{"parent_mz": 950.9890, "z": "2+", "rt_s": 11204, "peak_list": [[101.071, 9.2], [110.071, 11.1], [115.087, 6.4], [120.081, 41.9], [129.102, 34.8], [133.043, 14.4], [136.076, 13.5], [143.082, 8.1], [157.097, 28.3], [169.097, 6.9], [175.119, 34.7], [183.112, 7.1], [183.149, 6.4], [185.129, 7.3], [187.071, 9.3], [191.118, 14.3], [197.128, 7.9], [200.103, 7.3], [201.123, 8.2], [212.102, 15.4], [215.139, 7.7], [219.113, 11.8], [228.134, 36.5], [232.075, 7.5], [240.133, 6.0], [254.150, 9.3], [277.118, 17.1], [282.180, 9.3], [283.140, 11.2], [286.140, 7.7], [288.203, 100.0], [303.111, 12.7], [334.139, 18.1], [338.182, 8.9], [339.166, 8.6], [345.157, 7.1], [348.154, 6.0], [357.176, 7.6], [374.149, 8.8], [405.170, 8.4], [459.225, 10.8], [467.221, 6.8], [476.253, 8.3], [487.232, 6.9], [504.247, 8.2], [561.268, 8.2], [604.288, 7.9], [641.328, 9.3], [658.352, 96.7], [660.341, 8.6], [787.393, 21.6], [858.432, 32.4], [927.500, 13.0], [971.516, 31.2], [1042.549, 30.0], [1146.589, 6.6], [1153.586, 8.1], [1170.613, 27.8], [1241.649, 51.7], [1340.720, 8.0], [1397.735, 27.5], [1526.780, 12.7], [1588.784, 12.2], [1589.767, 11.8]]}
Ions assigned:
y1 +R 175.119
y2 +I 288.203
y6 658.352
y7 +E 787.393
y8 +A 858.432
y9 +L 971.516
y10 +A 1042.549
y11 +Q 1170.613
y12 +A 1241.649
y13 +V 1340.720
y14 +G 1397.735
y15 +E 1526.780
b2 +GV 157.097
b3 +A 228.134
b5 +FE 504.247
b6 +G 561.268
b7 +V 660.341
y6-17 641.328
y11-17 1153.586
a2 129.102
a5 476.253
int AL 185.129
int EG 187.071
int AF-28 191.118
int AQ 200.103
int AF 219.113
int FE 277.118
int EGV 286.140
int FEG 334.139
int AFE 348.154
int EGVA 357.176
immonium Q 101.071
immonium F 120.081
What it could be:
1. GVAFEGVAQALAEPGTDIR - firm
Modifications: none
Elemental formula: C83H133N23O28
Precursor mass error: -2.9 ppm
Intensity explained: 73%
Protein: Formate-dependent phosphoribosylglycinamide formyltransferase (purT, Q7WEY0)
Species: Bordetella bronchiseptica
Precursor neutral mass: 1899.963 Da
Stretches of unproven order: G1-V2, P14-D17

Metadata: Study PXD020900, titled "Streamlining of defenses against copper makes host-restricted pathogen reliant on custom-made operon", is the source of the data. Source species: Bordetella bronchiseptica. The sample: material: cells; medium: Stainer-Scholte medium. The digestion used trypsin. Instrument = Q Exactive.